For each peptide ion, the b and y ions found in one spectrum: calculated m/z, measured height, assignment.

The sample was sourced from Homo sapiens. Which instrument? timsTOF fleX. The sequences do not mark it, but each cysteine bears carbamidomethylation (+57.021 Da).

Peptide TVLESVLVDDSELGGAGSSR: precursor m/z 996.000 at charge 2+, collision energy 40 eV
406.204 100 y4+
443.250 69 b4+
477.242 88 y5+
534.263 53 y6+
591.284 60 y7+
629.350 63 b6+
704.369 46 y8+
742.435 54 b7+
833.411 54 y9+
841.503 77 b8+
956.530 36 b9+
1035.470 33 y11+
1150.497 49 y12+
1249.566 72 y13+
1287.631 19 b12+
1362.650 25 y14+
1400.716 33 b13+
1457.737 22 b14+
1585.796 35 b16+

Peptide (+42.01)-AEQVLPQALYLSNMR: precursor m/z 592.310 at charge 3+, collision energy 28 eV
243.098 45 b2+
371.156 46 b3+
420.202 7 y3+
448.737 33 y7++
470.225 60 b4+
507.234 46 y4+
583.309 27 b5+
596.811 75 y10++
620.318 100 y5+
653.353 95 y11++
783.382 92 y6+
879.457 30 b8+
896.466 45 y7+
967.503 41 y8+
1095.562 35 y9+
1192.614 35 y10+

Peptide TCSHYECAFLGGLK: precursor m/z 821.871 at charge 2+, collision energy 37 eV
262.086 100 b2+
349.118 49 b3+
374.240 69 y4+
486.177 61 b4+
487.324 86 y5+
634.392 89 y6+
649.240 86 b5+
778.282 60 b6+
865.460 75 y8+
938.313 25 b7+
994.503 39 y9+
1009.350 94 b8+
1157.566 85 y10+
1269.503 56 b10+
1326.524 64 b11+
1381.657 37 y12+
1383.546 32 b12+
1496.630 48 b13+

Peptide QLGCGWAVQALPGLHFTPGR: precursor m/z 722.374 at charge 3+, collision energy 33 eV
232.140 27 y2+
242.150 82 b2+
299.171 15 b3+
329.193 48 y3+
357.688 64 y6++
430.241 80 y4+
442.741 41 y8++
459.202 66 b4+
491.267 56 y9++
516.224 37 b5+
577.309 31 y5+
583.327 76 y11++
647.357 54 y12++
696.891 45 y13++
702.303 16 b6+
714.368 34 y6+
732.410 77 y14++
773.340 42 b7+
825.449 28 y15++
827.452 47 y7+
853.960 48 y16++
872.408 28 b8+
884.474 17 y8+
933.975 27 y17++
962.486 34 y18++
967.491 66 b18++
981.526 100 y9+
1000.467 18 b9+
1071.504 45 b10+
1094.611 40 y10+
1293.706 14 y12+
1392.775 12 y13+

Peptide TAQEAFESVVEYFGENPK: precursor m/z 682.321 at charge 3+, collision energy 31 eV
358.208 68 y3+
492.227 81 y8++
501.230 66 b5+
541.761 39 y9++
544.273 75 y5+
648.299 32 b6+
691.341 82 y6+
777.341 28 b7+
854.404 100 y7+
864.373 58 b8+
963.442 7 b9+
983.447 31 y8+
1062.510 47 b10+
1082.515 9 y9+
1191.553 34 b11+

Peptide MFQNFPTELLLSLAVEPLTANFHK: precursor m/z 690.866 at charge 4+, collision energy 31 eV
279.116 90 b2+
359.188 92 y6++
407.175 44 b3+
431.240 56 y3+
464.256 100 y8++
521.218 54 b4+
545.283 46 y4+
578.311 60 y10++
613.830 44 y11++
616.320 44 y5+
668.286 54 b5+
670.372 46 y12++
713.888 76 y13++
717.368 79 y6+
765.339 46 b6+
770.430 65 y14++
826.972 64 y15++
830.452 44 y7+
883.514 46 y16++
927.505 67 y8+
995.429 31 b8+
1047.086 52 y19++
1056.547 18 y9+
1108.513 34 b9+
1155.616 68 y10+
1221.597 8 b10+
1426.769 11 y13+

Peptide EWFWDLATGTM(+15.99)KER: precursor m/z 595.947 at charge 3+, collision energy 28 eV
316.129 38 b2+
455.227 80 y8++
569.282 89 y10++
579.292 25 y4+
662.322 100 y11++
735.856 56 y12++
737.361 53 y6+
828.896 69 y13++
838.409 39 y7+
909.446 18 y8+
1022.530 36 y9+
1137.557 8 y10+
1323.636 14 y11+

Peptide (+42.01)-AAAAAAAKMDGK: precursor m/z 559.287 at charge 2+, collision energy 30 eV
256.129 17 b3+
327.166 16 b4+
398.203 15 b5+
720.371 8 y7+
791.408 100 y8+
862.445 11 y9+
933.482 15 y10+
1004.519 22 y11+

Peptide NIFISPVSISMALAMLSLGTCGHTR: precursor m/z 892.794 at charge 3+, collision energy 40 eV
228.134 8 b2+
276.167 12 y2+
375.203 17 b3+
413.226 5 y3+
470.247 8 y4+
488.287 72 b4+
494.735 8 y9++
551.277 15 y10++
575.319 26 b5+
616.797 22 y11++
630.278 17 y5+
652.316 10 y12++
672.372 7 b6+
708.858 12 y13++
731.325 25 y6+
744.377 6 y14++
771.440 3 b7+
788.347 38 y7+
809.897 12 y15++
853.413 16 y16++
858.472 9 b8+
901.431 34 y8+
909.955 14 y17++
953.471 11 y18++
971.556 9 b9+
988.463 48 y9+
1003.005 18 y19++
1051.531 100 y20++
1058.588 3 b10+
1095.047 96 y21++
1101.547 14 y10+
1151.589 53 y22++
1189.629 5 b11+
1225.124 82 y23++
1232.587 21 y11+
1260.666 7 b12+
1303.625 7 y12+
1373.750 8 b13+
1416.709 10 y13+
1444.787 1 b14+
1487.746 7 y14+
1575.827 1 b15+
1618.786 4 y15+

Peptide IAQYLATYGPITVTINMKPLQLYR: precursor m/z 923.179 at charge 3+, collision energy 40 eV
313.187 64 b3+
476.250 58 b4+
581.824 57 y9++
589.334 66 b5+
660.372 35 b6+
761.419 24 b7+
788.948 23 y13++
789.462 46 y6+
845.490 17 y14++
894.016 64 y15++
922.527 100 y16++
924.483 49 b8+
981.504 22 b9+
1004.058 78 y17++
1048.597 78 y8+
1054.582 52 y18++
1090.101 72 y19++
1146.643 46 y20++
1162.640 64 y9+
1228.175 45 y21++
1292.688 51 b12+
1376.772 18 y11+

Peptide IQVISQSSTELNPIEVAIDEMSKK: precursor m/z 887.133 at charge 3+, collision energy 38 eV
242.150 35 b2+
341.218 70 b3+
362.240 65 y3+
454.302 50 b4+
461.239 100 y8++
541.334 51 b5+
622.323 32 y5+
669.393 44 b6+
680.363 59 y12++
737.350 77 y6+
737.385 31 y13++
756.425 74 b7+
793.927 81 y14++
843.457 28 b8+
850.434 64 y7+
908.972 68 y16++
921.471 41 y8+
952.488 69 y17++
996.004 48 y18++
1020.539 20 y9+
1060.033 23 y19++
1103.549 67 y20++
1149.582 39 y10+
1160.091 74 y21++
1209.625 97 y22++
1257.144 56 b23++
1300.674 45 b12+
1359.719 17 y12+
1473.762 8 y13+

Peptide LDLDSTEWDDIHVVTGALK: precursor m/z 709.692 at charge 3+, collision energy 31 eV
229.118 46 b2+
260.197 51 y2+
342.202 42 b3+
412.753 25 y8++
457.229 47 b4+
469.295 47 y9++
544.261 41 b5+
584.322 34 y11++
588.372 37 y6+
645.309 30 b6+
677.362 65 y12++
687.440 36 y7+
741.883 58 y13++
792.407 72 y14++
819.886 45 b14++
824.499 41 y8+
835.923 60 y15++
870.410 36 b15++
893.436 100 y16++
898.921 67 b16++
949.978 90 y17++
1007.492 65 y18++
1353.716 31 y12+

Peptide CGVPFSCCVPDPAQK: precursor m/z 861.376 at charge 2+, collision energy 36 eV
317.128 100 b3+
443.261 53 y4+
561.249 73 b5+
648.281 57 b6+
655.341 41 y6+
754.409 44 y7+
968.342 67 b8+
1067.411 54 b9+
1279.490 82 b11+
1308.571 9 y11+
1405.624 63 y12+

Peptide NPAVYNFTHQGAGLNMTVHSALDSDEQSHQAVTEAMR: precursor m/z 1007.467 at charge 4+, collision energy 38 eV
283.140 79 b3+
521.759 100 y9++
545.272 18 b5+
806.383 58 b7+
858.402 68 b16++
905.451 30 y8+
908.910 45 y16++
987.945 70 y18++
1156.532 71 y21++
1263.595 60 b24++